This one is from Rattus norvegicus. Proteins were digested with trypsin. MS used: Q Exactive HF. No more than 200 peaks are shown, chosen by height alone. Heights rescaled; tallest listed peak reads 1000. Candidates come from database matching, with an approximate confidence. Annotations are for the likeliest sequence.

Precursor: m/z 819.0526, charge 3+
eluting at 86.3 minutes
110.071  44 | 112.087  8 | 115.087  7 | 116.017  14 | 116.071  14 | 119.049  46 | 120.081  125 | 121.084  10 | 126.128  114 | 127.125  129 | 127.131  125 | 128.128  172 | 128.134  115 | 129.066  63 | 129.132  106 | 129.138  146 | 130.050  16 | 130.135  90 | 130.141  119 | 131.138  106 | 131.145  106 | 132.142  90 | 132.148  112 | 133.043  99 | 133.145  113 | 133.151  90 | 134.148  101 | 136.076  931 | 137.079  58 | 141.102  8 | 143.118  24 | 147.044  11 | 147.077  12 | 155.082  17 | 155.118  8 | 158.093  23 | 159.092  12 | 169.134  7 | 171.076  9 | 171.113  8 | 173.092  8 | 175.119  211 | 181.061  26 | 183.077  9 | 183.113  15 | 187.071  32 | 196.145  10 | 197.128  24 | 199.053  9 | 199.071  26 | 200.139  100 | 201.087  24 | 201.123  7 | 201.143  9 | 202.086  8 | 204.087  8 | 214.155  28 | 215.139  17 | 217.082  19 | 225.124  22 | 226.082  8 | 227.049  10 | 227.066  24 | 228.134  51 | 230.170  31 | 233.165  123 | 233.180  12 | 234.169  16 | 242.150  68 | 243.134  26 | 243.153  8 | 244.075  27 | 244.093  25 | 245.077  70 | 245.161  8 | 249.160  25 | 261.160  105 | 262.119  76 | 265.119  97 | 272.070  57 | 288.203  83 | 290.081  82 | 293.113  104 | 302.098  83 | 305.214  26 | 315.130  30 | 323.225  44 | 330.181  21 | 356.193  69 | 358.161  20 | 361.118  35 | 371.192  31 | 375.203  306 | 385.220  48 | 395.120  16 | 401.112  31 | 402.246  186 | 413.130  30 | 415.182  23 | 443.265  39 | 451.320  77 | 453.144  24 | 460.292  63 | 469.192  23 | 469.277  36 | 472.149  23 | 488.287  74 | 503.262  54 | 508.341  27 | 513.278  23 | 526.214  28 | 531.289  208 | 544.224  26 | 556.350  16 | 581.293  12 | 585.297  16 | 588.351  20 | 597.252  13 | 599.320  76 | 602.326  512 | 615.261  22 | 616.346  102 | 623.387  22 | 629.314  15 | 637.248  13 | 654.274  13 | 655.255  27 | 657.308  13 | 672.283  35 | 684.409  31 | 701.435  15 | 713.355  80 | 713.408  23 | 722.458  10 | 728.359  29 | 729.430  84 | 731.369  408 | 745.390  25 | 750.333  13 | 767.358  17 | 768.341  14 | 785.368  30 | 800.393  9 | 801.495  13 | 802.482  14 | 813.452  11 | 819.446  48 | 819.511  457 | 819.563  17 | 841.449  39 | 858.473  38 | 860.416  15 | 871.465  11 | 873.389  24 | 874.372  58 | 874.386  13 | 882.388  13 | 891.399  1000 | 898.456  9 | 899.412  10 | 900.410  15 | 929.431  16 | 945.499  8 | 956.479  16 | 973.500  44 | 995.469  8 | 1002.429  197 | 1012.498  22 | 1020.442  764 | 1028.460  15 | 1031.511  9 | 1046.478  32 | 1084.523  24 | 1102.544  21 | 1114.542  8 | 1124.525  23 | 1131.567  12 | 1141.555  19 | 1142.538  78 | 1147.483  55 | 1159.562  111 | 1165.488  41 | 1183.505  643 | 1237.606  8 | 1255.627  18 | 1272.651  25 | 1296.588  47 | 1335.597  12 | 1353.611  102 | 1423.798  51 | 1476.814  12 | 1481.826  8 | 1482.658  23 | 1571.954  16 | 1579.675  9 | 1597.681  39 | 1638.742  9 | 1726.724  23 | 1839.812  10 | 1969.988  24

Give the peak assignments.
y1 at 175.119, y2 at 288.203, y3 at 402.246, y4 at 531.289, y5 at 602.326, y6 at 731.369, y7 at 891.399, y8 at 1020.442, y9 at 1183.505, y10 at 1296.588, y11 at 1353.611, y12 at 1482.658, y13 at 1597.681, y14 at 1726.724, y15 at 1839.812, b2 at 261.160, b3 at 375.203, b4 at 488.287, b5 at 616.346, b6 at 729.430, b7 at 858.473, b8 at 973.500, b9 at 1102.544, b10 at 1159.562, b11 at 1272.651, y1-NH3 at 158.093, y3-NH3 at 385.220, y4-H2O at 513.278, y5-NH3 at 585.297, y6-H2O at 713.355, y7-H2O at 873.389, y7-NH3 at 874.372, y8-H2O at 1002.429, y9-H2O at 1165.488, y11-H2O at 1335.597, y13-H2O at 1579.675, b5-NH3 at 599.320, b7-NH3 at 841.449, b8-NH3 at 956.479, b9-H2O at 1084.523, b10-H2O at 1141.555, b10-NH3 at 1142.538, b11-NH3 at 1255.627, a2 at 233.165, a4 at 460.292, a5 at 588.351, a6 at 701.435, a8 at 945.499, a10 at 1131.567, GL-CO internal at 143.118, GL internal at 171.113, EA-CO internal at 173.092, EA-H2O internal at 183.077, EG internal at 187.071, NI-CO internal at 200.139, EA internal at 201.087, IQ-CO internal at 214.155, LE-CO internal at 215.139, ED-CO internal at 217.082, LE-H2O internal at 225.124, EN-H2O internal at 226.082, ED-H2O internal at 227.066, NI internal at 228.134, IQ internal at 242.150, LE internal at 243.134, EN internal at 244.093, ED internal at 245.077, FN internal at 262.119, YE-CO internal at 265.119, EC[Carbamidomethyl]-H2O internal at 272.070, EC[Carbamidomethyl] internal at 290.081, YE internal at 293.113, DEG internal at 302.098, AEN internal at 315.130, NIQ internal at 356.193, LED internal at 358.161, C[Carbamidomethyl]EA internal at 361.118, QLE internal at 371.192, DEGL internal at 415.182, YEC[Carbamidomethyl] internal at 453.144, NIQL internal at 469.277, FNIQ internal at 503.262, Imm-R-NH3 at 112.087, Imm-F at 120.081, Imm-C(cam) at 133.043, Imm-Y at 136.076, reporter at 126.128, reporter at 127.125, reporter at 127.131, reporter at 128.128, reporter at 128.134, reporter at 129.132, reporter at 129.138, reporter at 130.135, reporter at 130.141, reporter at 131.138, reporter at 131.145, reporter at 132.142, reporter at 132.148, reporter at 133.145, reporter at 133.151, reporter at 134.148, Imm-F isotope at 121.084, Imm-Y isotope at 137.079, NI-CO internal isotope at 201.143, a2 isotope at 234.169, IQ internal isotope at 243.153, y7-H2O isotope at 874.386

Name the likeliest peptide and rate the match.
{"IFNIQLEDEGLYEC[Carbamidomethyl]EAENIR": "99%"}

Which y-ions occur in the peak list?
y1, y2, y3, y4, y5, y6, y7, y8, y9, y10, y11, y12, y13, y14 and y15.

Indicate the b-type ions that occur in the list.
b2, b3, b4, b5, b6, b7, b8, b9, b10 and b11.